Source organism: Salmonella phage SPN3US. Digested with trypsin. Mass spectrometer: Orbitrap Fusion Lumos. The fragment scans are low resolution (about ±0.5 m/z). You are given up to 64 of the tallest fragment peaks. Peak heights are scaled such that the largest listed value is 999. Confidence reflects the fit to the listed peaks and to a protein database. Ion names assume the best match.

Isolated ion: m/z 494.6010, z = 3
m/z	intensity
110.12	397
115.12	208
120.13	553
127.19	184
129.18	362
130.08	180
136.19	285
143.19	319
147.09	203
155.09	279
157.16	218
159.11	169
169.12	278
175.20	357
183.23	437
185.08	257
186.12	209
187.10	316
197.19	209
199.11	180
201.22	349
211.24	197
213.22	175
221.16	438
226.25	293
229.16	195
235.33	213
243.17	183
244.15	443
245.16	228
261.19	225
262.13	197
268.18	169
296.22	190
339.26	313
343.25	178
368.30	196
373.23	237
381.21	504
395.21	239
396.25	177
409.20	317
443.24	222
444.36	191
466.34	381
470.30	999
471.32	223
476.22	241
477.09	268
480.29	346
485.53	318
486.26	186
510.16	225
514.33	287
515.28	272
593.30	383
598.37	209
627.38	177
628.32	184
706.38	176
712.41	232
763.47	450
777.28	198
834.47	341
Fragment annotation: 175.20 (y(1)); 373.23 (y(3)); 187.10 (y(3)(2+)); 470.30 (y(4)); 598.37 (y(5)); 712.41 (y(6)); 510.16 (b(4)); 157.16 (y(1)-18); 221.16 (a(2)); 120.13 (F immonium); 471.32 (y(4) isotope)
Peptide matches:
1. TFNFFINQPVVR (confident, 98%)
Modified residues: none
Molecular formula: C71H104N18O17
Calculated mass: 1480.7827 Da
Error: -1.0 ppm
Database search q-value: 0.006
Neutral mass: 1480.781 Da
Order not shown by the fragments: T1-F4, F5-I6